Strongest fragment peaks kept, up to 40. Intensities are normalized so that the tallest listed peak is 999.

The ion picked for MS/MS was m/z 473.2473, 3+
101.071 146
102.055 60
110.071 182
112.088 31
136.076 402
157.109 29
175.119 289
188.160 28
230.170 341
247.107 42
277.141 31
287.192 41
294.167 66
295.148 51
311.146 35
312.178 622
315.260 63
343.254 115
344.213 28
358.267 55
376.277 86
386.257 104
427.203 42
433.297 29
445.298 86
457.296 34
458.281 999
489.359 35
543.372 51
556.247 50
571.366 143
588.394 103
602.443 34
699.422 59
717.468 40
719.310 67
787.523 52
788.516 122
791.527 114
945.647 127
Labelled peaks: 175.119 y1, 312.178 y2, 427.203 y3, 556.247 y4, 719.310 y5, 343.254 b1, 458.281 b2, 571.366 b3, 699.422 b4, 157.109 y1-H2O, 294.167 y2-H2O, 295.148 y2-NH3, 315.260 a1, 543.372 a3, 101.071 Imm-Q, 102.055 Imm-E, 110.071 Imm-H, 112.088 Imm-R-NH3, 136.076 Imm-Y, 230.170 whole tag
Candidate: (+229.16)-LDIQYEDHR
Reliability: very strong, 99%
Competing matches: none
PTMs: a TMT 6/10/11-plex tag on the N-terminus
Elemental formula: C59[13C]4H97N16[15N]O20
Calculated monoisotopic mass: 1416.7200 Da
Precursor mass error: +0.0 ppm
Explained intensity: 76%
Cleavages seen: 8 of 8
Protein's organism: Homo sapiens
Order not shown by the fragments: none

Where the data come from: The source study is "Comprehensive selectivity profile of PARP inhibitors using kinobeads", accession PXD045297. The biological source of the sample is Homo sapiens. Experimental condition: material: lysate mix of HEK293, K-562, HepG2 cells and placenta; method: kinobeads pull-down, TMT labelled. Digestion of the proteins employed trypsin.